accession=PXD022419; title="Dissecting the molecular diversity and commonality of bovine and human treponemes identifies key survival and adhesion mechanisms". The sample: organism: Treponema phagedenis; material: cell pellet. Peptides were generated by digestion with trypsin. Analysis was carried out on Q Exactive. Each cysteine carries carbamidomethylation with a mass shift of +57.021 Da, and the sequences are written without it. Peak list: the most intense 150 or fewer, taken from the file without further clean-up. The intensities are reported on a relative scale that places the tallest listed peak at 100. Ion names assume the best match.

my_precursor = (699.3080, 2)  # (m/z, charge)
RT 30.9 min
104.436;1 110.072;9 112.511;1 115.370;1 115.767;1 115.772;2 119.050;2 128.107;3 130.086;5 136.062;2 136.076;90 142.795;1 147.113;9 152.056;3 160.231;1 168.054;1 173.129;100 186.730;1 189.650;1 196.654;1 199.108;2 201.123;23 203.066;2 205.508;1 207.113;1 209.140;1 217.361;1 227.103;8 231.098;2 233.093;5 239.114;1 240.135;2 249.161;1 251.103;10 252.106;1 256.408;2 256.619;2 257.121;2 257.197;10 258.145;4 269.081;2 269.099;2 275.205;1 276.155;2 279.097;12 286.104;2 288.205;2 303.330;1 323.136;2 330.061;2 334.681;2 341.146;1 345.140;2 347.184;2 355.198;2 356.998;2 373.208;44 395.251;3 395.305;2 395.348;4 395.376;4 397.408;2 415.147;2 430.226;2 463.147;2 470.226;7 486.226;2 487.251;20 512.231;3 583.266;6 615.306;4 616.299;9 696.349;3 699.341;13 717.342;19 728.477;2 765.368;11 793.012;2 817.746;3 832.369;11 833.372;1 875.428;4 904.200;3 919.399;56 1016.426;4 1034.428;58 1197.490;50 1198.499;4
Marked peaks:
147.113  y1
276.155  y2
373.208  y3
487.251  y4
616.299  y5
717.342  y6
832.369  y7
919.399  y8
1034.428  y9
1197.490  y10
201.123  b2
130.086  y1-NH3
258.145  y2-H2O
355.198  y3-H2O
470.226  y4-NH3
1016.426  y9-H2O
173.129  a2
199.108  int. PE-CO
203.066  int. DS
227.103  int. PE
231.098  int. TE
251.103  int. YD-CO
279.097  int. YD
323.136  int. ENP-H2O
341.146  int. ENP
345.140  int. TEN
136.076  imm Y
252.106  int. YD-CO isotope
833.372  y7 isotope
1198.499  y10 isotope
Call: SLYDSDTENPEK
Confidence in the match: 99%
Modifications: none | Molecular formula: C58H88N14O26 | Matched intensity: 78% | Backbone bonds with an ion: 10 of 11 | Measured neutral mass: 1396.601 Da | Residues whose order the peaks leave open: S1-L2